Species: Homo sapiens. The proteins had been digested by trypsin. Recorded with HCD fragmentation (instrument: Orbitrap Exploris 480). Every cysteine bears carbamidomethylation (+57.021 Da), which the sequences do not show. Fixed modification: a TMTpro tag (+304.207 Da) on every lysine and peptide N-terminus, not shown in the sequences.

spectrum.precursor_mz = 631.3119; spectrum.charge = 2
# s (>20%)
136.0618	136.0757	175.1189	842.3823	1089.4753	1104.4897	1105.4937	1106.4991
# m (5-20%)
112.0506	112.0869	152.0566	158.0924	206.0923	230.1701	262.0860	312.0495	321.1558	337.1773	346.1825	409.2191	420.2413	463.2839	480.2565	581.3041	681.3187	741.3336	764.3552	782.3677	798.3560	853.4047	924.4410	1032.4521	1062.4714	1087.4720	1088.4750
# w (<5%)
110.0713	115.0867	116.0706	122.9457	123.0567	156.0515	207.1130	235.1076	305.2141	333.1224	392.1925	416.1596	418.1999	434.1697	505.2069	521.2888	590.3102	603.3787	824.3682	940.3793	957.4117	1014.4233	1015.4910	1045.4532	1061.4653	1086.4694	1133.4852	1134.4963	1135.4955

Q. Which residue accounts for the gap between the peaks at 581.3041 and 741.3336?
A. gap=160.0295; residue=cysteine (C) with carbamidomethylation; residue mass=160.0306

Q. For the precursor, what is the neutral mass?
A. 1260.609 Da, i.e. (m/z − 1.00728) × 2.

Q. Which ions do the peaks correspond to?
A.
ion	m/z
y(1) +R	175.1189
y(3) +AY	409.2191
y(4) +A	480.2565
y(5) +T	581.3041
y(6) +C	741.3336
y(7) +T	842.3823
b(1) +D	420.2413
b(2) +T	521.2888
b(3) +C	681.3187
b(4) +T	782.3677
b(5) +A	853.4047
b(6) +A	924.4410
y(1)-NH3	158.0924
y(2)-NH3	321.1558
y(3)-NH3	392.1925
y(7)-H2O	824.3682
b(4)-H2O	764.3552
int(CTA)	333.1224
int(TCTA)	434.1697
R-NH3 immonium	112.0869
Y immonium	136.0757
whole tag	305.2141

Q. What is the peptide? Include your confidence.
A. DTCTAAYR
Match confidence: 99%

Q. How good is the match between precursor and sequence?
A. The calculated m/z equals 631.3119; accordingly, the error equals -0.1 ppm.

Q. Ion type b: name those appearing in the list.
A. b1, b2, b3, b4, b5 and b6.

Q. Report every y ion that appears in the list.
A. y1, y3, y4, y5, y6 and y7.

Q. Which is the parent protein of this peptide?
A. Exocyst complex component 4 (EXOC4, Q96A65), residues 617 to 624.